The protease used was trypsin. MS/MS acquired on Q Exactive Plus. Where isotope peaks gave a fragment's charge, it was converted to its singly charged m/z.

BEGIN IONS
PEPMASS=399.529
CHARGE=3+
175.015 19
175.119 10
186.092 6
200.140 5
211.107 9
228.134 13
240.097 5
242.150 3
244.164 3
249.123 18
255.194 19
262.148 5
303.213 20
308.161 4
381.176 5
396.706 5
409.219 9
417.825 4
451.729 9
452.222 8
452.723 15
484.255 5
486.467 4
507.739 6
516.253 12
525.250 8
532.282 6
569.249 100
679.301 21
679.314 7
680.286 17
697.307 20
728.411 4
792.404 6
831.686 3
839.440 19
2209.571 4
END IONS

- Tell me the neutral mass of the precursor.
  1195.565 Da, i.e. (m/z − 1.00728) × 3.

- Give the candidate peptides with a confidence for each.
  FEQLM[+15.9949]NDKR
Probability: 99%

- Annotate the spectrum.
  175.119 y1+, 303.213 y2+, 532.282 y4+, 679.314 y5+, 792.404 y6+, 396.706 y6++, 525.250 y8++, 451.729 y7-H2O++, 452.222 y7-NH3++, 516.253 y8-H2O++, 249.123 a2+

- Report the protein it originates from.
  Sporulation related domain-containing protein (SAMN05444388_101282, A0A1M5G7A5), residues 38 to 46.

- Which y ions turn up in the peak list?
  y1, y2, y4, y5, y6 and y8.

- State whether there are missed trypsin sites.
  Yes; the enzyme missed 1, after K8.

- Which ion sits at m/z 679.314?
  The annotation at m/z 679.314 is y5+, which stands for the last 5 residues (MNDKR), charge 1+.